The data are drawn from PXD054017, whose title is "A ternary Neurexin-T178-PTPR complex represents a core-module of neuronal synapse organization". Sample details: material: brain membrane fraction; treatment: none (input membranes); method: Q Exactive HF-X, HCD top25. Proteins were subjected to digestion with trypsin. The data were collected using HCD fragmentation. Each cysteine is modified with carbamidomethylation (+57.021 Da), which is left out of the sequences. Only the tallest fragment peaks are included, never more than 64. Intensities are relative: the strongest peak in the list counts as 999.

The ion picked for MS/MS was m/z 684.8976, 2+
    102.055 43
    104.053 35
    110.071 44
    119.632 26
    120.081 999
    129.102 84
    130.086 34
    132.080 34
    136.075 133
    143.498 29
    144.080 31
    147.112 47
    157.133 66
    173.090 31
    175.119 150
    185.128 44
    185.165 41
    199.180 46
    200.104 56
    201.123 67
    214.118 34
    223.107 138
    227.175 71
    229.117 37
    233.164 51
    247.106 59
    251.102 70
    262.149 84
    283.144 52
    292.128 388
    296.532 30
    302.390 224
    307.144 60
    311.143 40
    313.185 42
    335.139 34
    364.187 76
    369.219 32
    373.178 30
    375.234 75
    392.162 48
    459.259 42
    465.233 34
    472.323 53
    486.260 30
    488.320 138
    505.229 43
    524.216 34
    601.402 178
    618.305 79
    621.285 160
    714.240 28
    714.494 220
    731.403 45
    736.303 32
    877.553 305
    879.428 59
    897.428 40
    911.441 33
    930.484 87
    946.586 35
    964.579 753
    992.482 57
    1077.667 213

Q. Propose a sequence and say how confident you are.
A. SGFLSYLLLLSR
Est. probability: 99%
Lower-ranked matches: -

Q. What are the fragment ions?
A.
175.119  y1
262.149  y2
375.234  y3
488.320  y4
601.402  y5
714.494  y6
877.553  y7
964.579  y8
1077.667  y9
292.128  b3
946.586  y8-H2O
199.180  internal LL-CO
201.123  internal LS
223.107  internal SY-CO
227.175  internal LL
251.102  internal SY
364.187  internal LSY
120.081  F immonium
136.075  Y immonium

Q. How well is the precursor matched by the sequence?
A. The expected m/z is 684.8979, making the error -0.5 ppm.

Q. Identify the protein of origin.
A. BAI1-associated protein 3 (Baiap3, Q80TT2, Mus musculus), residues 364 to 375 (not unique: other genes encoding it, 1).